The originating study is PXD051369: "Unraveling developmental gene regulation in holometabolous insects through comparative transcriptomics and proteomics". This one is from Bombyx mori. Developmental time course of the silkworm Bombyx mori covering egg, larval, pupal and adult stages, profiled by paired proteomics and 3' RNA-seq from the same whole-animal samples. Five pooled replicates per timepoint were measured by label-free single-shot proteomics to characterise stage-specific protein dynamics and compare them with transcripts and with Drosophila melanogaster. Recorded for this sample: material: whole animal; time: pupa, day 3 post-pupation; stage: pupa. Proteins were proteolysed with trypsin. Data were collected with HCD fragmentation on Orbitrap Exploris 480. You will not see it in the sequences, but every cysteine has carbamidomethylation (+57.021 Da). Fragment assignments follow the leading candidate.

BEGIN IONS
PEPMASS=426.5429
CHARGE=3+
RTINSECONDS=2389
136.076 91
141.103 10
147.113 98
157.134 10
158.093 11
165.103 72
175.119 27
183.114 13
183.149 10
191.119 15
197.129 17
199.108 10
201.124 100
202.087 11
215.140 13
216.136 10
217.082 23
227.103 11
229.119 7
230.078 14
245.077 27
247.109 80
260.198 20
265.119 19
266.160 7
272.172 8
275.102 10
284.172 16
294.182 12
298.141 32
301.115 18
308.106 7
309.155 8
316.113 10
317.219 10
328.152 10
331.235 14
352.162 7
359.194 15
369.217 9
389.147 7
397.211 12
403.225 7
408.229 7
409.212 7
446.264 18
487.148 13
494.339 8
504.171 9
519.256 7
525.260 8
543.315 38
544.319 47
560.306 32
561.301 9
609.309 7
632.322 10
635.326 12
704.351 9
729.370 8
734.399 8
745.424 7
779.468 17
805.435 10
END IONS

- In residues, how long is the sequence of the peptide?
  11 residues.

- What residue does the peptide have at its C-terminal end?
  The residue is lysine (K).

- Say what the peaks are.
  147.11 = y1 | 284.17 = y2 | 635.33 = y5 | 734.40 = y6 | 805.44 = y7 | 403.23 = y7^2+ | 525.26 = y9^2+ | 229.12 = b2 | 266.16 = y2-18 | 359.19 = y6-17^2+ | 201.12 = a2 | 316.11 = int. DEA | 352.16 = int. VDH

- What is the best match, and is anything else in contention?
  {"DLDEAVDHVHK": 0.99}

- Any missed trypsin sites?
  No missed sites.

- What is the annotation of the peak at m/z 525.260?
  The peak at m/z 525.260 belongs to y9^2+, i.e. the last 9 residues (DEAVDHVHK), charge 2+.

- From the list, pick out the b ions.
  b2.